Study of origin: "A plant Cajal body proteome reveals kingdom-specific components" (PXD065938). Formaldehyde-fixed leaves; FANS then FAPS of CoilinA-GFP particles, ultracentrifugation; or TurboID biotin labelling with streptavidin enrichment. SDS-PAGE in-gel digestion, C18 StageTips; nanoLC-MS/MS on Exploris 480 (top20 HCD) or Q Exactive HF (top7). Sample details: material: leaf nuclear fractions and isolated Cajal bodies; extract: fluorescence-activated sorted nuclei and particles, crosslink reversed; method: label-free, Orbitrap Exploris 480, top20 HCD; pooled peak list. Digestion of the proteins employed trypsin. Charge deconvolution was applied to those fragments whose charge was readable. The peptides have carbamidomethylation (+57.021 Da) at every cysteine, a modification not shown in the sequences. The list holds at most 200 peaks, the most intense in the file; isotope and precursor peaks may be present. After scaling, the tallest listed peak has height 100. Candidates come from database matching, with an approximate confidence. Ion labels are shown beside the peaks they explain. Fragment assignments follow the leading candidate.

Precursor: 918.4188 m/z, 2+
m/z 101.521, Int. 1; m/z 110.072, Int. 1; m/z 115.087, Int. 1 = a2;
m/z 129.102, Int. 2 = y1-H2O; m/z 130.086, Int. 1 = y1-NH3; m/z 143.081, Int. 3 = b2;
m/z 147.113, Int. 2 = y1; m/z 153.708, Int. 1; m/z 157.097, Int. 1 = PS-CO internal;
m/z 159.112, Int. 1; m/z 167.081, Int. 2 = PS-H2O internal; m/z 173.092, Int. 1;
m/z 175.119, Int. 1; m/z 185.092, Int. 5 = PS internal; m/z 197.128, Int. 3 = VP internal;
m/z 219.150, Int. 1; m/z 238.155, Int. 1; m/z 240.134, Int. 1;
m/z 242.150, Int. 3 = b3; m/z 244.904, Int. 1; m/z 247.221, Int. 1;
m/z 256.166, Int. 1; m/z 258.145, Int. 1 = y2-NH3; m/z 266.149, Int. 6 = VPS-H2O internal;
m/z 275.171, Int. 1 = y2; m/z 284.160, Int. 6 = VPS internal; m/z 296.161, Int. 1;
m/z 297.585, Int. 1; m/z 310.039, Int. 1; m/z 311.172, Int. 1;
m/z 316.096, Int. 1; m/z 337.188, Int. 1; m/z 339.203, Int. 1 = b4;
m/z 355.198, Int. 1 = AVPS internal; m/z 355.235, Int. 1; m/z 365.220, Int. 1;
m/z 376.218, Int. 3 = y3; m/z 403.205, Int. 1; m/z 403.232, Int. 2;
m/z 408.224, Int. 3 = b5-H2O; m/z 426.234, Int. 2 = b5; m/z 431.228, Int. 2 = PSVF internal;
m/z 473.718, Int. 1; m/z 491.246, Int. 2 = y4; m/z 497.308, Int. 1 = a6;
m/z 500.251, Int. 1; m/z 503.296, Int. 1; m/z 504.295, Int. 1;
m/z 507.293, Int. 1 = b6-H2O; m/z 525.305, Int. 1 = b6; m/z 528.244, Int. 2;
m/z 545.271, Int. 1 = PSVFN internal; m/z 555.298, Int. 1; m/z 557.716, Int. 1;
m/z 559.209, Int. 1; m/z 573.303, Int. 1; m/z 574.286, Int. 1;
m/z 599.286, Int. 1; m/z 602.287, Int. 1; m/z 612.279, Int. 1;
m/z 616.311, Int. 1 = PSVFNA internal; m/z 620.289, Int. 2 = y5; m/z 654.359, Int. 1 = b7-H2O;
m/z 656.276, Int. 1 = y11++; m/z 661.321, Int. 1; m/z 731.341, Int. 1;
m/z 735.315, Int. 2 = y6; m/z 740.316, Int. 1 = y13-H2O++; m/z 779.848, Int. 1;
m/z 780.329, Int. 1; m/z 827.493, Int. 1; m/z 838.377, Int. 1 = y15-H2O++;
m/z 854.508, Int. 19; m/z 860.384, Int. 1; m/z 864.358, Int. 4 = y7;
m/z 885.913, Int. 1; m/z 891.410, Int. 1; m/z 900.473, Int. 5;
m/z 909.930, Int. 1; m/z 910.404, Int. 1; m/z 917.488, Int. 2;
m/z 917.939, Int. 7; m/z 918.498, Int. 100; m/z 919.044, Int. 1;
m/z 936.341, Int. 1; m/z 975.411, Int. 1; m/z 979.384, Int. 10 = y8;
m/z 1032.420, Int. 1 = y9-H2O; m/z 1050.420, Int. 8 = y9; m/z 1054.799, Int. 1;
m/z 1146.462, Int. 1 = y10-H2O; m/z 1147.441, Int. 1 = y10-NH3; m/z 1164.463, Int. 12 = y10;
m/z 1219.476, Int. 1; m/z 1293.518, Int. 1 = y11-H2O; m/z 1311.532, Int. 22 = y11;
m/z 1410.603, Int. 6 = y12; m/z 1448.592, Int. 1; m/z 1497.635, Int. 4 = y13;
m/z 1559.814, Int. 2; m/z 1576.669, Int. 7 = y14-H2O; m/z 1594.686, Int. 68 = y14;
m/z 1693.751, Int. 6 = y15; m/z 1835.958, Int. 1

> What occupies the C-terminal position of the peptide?
Lysine, i.e. K.

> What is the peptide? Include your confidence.
AAVPSVFNADEDEDTQK [99%]

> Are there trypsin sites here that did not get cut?
Missed sites: 0.

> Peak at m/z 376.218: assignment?
m/z 376.218 represents y3, namely the last 3 residues (TQK), charge 1+.

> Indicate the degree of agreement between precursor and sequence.
The computed m/z is 918.4183; the error is therefore +0.5 ppm.